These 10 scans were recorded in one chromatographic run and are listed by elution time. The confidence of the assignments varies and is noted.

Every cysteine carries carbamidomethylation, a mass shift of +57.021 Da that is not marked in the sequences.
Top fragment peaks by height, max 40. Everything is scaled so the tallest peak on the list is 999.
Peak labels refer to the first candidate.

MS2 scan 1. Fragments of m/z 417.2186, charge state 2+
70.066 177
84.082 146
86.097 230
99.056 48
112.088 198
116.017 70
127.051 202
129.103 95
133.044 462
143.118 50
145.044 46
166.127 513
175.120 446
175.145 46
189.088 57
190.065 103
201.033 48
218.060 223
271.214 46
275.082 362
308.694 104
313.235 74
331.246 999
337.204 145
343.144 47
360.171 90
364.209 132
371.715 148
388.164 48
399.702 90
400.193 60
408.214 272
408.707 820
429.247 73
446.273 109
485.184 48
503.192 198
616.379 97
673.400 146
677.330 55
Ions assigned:
mz,ion
175.120,y1
446.273,y4
673.400,y6
337.204,y6^2
275.082,b2
388.164,b3
429.247,y4-17
133.044,a1
360.171,a3
408.214,precursor-18^2
408.707,precursor-17^2
86.097,immonium L/I
112.088,immonium R-17
Top hit: CNLALSR
Reliability: 0.80
Alternatives: something unlisted (confidence 0.20)

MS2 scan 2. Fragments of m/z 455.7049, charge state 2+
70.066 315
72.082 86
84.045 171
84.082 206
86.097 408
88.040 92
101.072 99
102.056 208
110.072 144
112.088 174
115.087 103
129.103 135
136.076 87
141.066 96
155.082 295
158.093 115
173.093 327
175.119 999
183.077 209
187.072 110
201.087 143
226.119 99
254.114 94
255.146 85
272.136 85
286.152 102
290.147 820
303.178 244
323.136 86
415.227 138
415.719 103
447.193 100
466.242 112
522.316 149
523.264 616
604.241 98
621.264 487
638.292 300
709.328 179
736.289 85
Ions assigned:
mz,ion
175.119,y1
303.178,y2
466.242,y3
523.264,y4
638.292,y5
709.328,y6
201.087,b2
158.093,y1-17
286.152,y2-17
621.264,y5-17
183.077,b2-18
254.114,b3-18
102.056,a1
173.093,a2
187.072,internal AD
84.045,immonium E-18
88.040,immonium D
101.072,immonium Q
112.088,immonium R-17
136.076,immonium Y
Top hit: EAADGYQR as its M+1 isotope
Reliability: 0.90
Alternatives: RDSFDDR (confidence 0.05)
Bonds covered: 6 of 7 | Residues whose order the peaks leave open: E1-A2

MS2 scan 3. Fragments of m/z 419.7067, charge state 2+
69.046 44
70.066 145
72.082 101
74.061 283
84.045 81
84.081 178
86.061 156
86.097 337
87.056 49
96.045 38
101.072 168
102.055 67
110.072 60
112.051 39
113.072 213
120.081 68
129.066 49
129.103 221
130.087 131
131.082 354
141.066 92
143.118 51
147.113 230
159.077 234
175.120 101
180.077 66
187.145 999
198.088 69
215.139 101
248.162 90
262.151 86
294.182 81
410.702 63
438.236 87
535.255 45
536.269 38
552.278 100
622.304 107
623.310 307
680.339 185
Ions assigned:
mz,ion
147.113,y1
294.182,y2
438.236,y4
552.278,y5
623.310,y6
680.339,y7
159.077,b2
129.103,y1-18
130.087,y1-17
535.255,y5-17
141.066,b2-18
198.088,b3-18
131.082,a2
410.702,precursor-18^2
74.061,immonium T
84.081,immonium K-17
87.056,immonium N
120.081,immonium F
Top hit: GTGANGSFK
Reliability: 0.99
Bonds covered: 6 of 8 | From protein: Histone H1.10 (H1-10, Q92522) | Residues: 107-115 | Residues whose order the peaks leave open: G1-T2, G6-S7

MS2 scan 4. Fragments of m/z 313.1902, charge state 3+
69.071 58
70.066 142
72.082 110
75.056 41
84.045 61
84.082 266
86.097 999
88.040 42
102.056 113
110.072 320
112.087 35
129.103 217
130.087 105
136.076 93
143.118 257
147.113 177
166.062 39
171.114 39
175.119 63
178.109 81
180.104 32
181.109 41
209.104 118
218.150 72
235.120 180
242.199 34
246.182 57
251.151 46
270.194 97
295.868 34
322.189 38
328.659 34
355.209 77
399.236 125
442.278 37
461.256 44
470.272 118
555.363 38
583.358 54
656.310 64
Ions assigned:
mz,ion
147.113,y1
218.150,y2
355.209,y3
178.109,y3^2
270.194,b2
399.236,b3
470.272,b4
583.358,b5
129.103,y1-18
130.087,y1-17
242.199,a2
442.278,a4
555.363,a5
181.109,internal HA-28
209.104,internal HA
251.151,internal LH
322.189,internal ALH
84.045,immonium E-18
84.082,immonium K-17
86.097,immonium L/I
102.056,immonium E
110.072,immonium H
112.087,immonium R-17
Top hit: RIEALHAK
Reliability: 0.99
Bonds covered: 6 of 7 | From protein: Charged multivesicular body protein 7 (CHMP7, Q8WUX9) | Residues: 294-301 | Residues whose order the peaks leave open: R1-I2

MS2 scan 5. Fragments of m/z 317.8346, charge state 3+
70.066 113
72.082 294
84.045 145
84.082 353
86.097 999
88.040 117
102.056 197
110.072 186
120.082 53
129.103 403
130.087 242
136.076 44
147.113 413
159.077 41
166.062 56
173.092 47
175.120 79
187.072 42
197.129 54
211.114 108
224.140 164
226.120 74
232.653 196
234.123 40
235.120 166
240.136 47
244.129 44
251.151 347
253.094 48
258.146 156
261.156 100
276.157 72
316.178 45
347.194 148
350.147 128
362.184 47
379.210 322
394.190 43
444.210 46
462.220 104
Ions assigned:
mz,ion
147.113,y1
261.156,y4^2
159.077,b2
129.103,y1-18
130.087,y1-17
84.082,immonium K-17
86.097,immonium L/I
120.082,immonium F
Top hit: SANASFNIK
Reliability: 0.75
Alternatives: PHDVEINK (confidence 0.10); something unlisted (confidence 0.15)

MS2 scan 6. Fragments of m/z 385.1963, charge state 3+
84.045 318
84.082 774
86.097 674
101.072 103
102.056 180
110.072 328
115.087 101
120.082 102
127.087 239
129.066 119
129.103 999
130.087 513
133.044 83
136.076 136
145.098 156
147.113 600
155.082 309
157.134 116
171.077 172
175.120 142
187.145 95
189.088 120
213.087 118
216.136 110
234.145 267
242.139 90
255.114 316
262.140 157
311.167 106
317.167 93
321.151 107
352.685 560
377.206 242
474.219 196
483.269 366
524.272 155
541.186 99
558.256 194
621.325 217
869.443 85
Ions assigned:
mz,ion
147.113,y1
262.140,y2
189.088,y3^2
474.219,y4
129.103,y1-18
130.087,y1-17
84.045,immonium E-18
84.082,immonium K-17
86.097,immonium L/I
102.056,immonium E
Top hit: LKPDPEPDDK
Reliability: 0.90
Bonds covered: 4 of 9 | From protein: PSME3-interacting protein (PSME3IP1, Q9GZU8) | Residues: 171-180 | Residues whose order the peaks leave open: L1-E6

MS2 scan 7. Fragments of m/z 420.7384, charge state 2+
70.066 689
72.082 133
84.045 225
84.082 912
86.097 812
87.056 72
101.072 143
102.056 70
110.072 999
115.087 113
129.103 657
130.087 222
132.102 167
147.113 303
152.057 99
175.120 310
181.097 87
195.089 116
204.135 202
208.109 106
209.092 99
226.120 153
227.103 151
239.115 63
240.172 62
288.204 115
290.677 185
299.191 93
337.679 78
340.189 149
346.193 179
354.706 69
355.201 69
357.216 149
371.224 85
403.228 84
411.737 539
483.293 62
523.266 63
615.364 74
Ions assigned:
mz,ion
175.120,y1
288.204,y2
615.364,y5
226.120,b2
208.109,b2-18
209.092,b2-17
101.072,a1
411.737,precursor-18^2
70.066,immonium P
72.082,immonium V
84.045,immonium Q-17
86.097,immonium L/I
87.056,immonium N
Top hit: QPNNVIR
Reliability: 0.90
Bonds covered: 3 of 6 | From protein: SUZ RNA-binding domain-containing (SZRD1, Q7Z422) | Residues: 131-137 | Residues whose order the peaks leave open: Q1-P2, N3-V5

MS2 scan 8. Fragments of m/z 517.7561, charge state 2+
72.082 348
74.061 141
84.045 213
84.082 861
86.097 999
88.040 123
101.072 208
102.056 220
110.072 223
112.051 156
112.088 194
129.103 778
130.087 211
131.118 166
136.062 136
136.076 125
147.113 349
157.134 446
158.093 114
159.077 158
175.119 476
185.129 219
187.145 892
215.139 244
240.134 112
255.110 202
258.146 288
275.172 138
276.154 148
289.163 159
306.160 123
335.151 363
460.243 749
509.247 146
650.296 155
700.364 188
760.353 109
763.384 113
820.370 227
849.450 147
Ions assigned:
mz,ion
175.119,y1
335.151,y2
650.296,y5
763.384,y6
460.243,y7^2
700.364,b6
158.093,y1-17
255.110,b2-17
88.040,a1
509.247,precursor-17^2
72.082,immonium V
84.045,immonium E-18
86.097,immonium L/I
102.056,immonium E
112.088,immonium R-17
Top hit: DRLSVECR
Reliability: 0.99
Bonds covered: 5 of 7 | From protein: RAS guanyl-releasing protein 2 (RASGRP2, Q7LDG7) | Residues: 542-549 | Residues whose order the peaks leave open: S4-E6

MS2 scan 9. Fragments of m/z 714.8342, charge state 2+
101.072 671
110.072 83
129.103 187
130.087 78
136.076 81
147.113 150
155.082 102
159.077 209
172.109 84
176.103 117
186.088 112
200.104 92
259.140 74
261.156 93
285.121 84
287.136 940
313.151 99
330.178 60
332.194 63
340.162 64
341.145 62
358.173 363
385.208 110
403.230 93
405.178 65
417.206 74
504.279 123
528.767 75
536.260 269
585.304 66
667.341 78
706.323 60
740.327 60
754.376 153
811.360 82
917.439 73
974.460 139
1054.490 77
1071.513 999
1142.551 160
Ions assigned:
mz,ion
147.113,y1
528.767,y9^2
129.103,y1-18
130.087,y1-17
706.323,precursor-17^2
101.072,immonium Q
110.072,immonium H
Top hit: DEQHQCSLGNLK
Reliability: 0.60
Alternatives: something unlisted (confidence 0.40)

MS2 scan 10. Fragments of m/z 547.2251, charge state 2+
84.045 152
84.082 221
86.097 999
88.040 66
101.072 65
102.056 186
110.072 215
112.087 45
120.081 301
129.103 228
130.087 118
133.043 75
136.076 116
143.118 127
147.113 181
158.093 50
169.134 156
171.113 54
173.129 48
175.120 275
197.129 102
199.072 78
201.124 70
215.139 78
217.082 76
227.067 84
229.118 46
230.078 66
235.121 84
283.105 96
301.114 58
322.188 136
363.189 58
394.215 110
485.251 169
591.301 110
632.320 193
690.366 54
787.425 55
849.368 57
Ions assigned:
mz,ion
175.120,y1
322.188,y2
485.251,y3
632.320,y4
849.368,y6
158.093,y1-17
227.067,b2-18
102.056,a1
217.082,a2
84.045,immonium E-18
88.040,immonium D
112.087,immonium R-17
120.081,immonium F
133.043,immonium C(cam)
136.076,immonium Y
Top hit: EDGCFYFR
Reliability: 0.99
Bonds covered: 5 of 7 | From protein: Structural maintenance of chromosomes flexible hinge domain-containing protein 1 (SMCHD1, A6NHR9) | Residues: 1442-1449 | Residues whose order the peaks leave open: E1-D2, G3-C4

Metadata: The sample derives from Homo sapiens. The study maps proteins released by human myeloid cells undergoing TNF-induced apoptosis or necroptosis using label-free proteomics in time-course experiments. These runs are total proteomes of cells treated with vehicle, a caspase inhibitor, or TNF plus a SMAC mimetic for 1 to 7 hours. Recorded for this sample: treatment: vehicle (DMSO); time: 7 h; method: label-free. The proteins had been digested by trypsin. Spectra were acquired by HCD fragmentation.